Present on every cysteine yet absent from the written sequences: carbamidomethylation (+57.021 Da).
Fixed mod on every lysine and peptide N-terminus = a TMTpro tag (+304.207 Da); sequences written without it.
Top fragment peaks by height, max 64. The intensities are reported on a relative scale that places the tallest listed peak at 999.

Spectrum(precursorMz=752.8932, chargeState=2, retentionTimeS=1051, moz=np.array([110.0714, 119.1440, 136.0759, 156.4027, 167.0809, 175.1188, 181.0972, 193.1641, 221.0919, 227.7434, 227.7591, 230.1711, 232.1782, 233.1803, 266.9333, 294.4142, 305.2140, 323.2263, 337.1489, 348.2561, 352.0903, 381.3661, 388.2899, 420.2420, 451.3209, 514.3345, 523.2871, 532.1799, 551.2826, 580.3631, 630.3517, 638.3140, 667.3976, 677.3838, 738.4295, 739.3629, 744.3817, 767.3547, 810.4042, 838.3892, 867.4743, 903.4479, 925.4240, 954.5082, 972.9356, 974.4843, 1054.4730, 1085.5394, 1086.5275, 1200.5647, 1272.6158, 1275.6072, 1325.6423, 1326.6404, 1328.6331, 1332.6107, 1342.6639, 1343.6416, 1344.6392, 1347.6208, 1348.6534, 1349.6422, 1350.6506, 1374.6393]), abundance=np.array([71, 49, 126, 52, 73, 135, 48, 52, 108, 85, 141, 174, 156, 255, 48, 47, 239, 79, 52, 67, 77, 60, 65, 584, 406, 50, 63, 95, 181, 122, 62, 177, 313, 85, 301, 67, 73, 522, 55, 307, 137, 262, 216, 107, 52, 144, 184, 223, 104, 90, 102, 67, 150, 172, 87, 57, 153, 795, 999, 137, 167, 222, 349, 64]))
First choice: DMSEASEK (very strong)
PTMs: only the fixed ones; Monoisotopic mass: 1503.7736 Da; Error: -1.2 ppm; Matched intensity: 40%; Taxon: Homo sapiens; Neutral mass: 1503.772 Da; Order not shown by the fragments: none
Labelled peaks:
- 420.2420: b1
- 767.3547: b4
- 451.3209: y1
- 667.3976: y3
- 838.3892: b5
- 738.4295: y4
- 305.2140: cleaved tag
- 1085.5394: y7
- 925.4240: b6
- 1054.4730: b7
- 551.2826: b2
- 638.3140: b3
- 867.4743: y5
- 580.3631: y2
- 954.5082: y6
- 744.3817: prec-NH3²⁺
- 739.3629: a4
- 523.2871: a2
- 810.4042: a5

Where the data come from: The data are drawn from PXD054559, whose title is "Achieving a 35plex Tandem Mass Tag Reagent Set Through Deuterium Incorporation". Taxonomy: Homo sapiens. Conditions of this sample: material: cells. The peptides come from proteins digested with trypsin. Fragmentation by HCD.